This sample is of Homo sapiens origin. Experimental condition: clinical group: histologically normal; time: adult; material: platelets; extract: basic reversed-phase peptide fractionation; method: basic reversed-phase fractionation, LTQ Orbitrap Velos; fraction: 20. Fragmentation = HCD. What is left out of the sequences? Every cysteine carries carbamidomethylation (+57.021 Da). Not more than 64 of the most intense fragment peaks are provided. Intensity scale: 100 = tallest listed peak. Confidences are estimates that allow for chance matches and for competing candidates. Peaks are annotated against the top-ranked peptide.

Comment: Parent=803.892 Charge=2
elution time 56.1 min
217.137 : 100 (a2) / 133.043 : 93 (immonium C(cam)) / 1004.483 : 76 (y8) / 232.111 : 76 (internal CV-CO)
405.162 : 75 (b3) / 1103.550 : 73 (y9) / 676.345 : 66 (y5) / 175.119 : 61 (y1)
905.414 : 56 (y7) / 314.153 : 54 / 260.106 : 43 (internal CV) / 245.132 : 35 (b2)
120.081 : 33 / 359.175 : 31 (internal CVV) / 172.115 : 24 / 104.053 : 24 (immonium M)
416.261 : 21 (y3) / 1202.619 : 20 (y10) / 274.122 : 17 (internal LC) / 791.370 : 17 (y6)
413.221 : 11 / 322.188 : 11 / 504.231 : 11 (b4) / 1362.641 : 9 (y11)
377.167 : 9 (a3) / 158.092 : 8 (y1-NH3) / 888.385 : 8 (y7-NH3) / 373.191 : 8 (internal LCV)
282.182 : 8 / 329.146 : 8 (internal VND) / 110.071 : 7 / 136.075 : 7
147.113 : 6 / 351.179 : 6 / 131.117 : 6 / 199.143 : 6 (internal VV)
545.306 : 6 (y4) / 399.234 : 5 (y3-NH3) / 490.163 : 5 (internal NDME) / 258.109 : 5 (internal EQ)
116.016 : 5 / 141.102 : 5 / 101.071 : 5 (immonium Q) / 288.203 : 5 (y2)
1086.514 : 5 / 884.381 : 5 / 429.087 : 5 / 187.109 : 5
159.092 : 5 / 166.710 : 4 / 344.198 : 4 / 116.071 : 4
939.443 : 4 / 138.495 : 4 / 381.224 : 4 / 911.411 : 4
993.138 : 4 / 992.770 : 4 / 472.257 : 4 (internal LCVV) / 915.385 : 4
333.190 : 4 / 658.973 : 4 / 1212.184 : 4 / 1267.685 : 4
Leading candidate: MLCVVVNDMEQLR
How sure: very high
Competing matches: none in contention
Calculated monoisotopic mass: 1605.7677 Da
Neutral mass: 1605.769 Da